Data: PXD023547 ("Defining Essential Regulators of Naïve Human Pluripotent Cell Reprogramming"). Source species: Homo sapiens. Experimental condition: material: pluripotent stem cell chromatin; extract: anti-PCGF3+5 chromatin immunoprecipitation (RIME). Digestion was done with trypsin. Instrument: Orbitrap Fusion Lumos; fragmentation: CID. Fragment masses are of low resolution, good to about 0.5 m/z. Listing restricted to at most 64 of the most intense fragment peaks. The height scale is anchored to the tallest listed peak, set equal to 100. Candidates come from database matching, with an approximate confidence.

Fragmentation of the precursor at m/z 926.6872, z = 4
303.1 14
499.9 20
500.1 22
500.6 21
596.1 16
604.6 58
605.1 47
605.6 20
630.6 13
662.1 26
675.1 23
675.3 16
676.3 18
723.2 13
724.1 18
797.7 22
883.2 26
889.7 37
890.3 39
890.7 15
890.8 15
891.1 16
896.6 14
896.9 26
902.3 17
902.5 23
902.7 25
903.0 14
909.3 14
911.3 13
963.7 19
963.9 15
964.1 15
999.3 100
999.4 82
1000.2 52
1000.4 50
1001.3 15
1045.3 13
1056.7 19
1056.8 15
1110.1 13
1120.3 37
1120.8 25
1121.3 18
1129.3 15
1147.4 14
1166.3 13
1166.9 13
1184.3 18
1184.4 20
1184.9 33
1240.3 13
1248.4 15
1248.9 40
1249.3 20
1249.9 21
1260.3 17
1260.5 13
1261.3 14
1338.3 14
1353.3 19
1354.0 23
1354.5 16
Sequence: (tmtpro)-ADNNFNK(succ)EQQNAFYEILNM(ox)PNLNEEQR [85%]; something unlisted [15%]
PTMs: a TMTpro tag on the N-terminus, succinylation on K7 and oxidation on M19
Chemical formula: C152[13C]7H240N42[15N]2O56S
Calculated monoisotopic mass: 3702.7181 Da
Precursor mass error: +0.4 ppm
Matched intensity: 34%
Bond coverage: 11 of 26
Protein match: Immunoglobulin G-binding protein A (spa, P38507)
Protein positions: 154-180
Precursor neutral mass: 3702.720 Da
Stretches of unproven order: A1-N3, N4-K7, Q10-Y14, E15-I16, N18-M19, N21-L22, N23-E25, Q26-R27
Ion assignments: {"303.1": "y2", "500.1": "y8(2+)", "604.6": "b7(2+)", "605.1": "b3", "675.1": "y5", "889.7": "y14(2+) or b12(2+)", "902.3": "y7", "963.7": "y15(2+) or b13(2+)", "999.3": "y8", "1045.3": "b14(2+)", "1120.3": "y18(2+)", "1129.3": "y9-NH3", "1166.3": "b16(2+)", "1184.4": "y19(2+)", "1248.9": "y20(2+)", "1260.3": "y10", "1353.3": "b19(2+)"}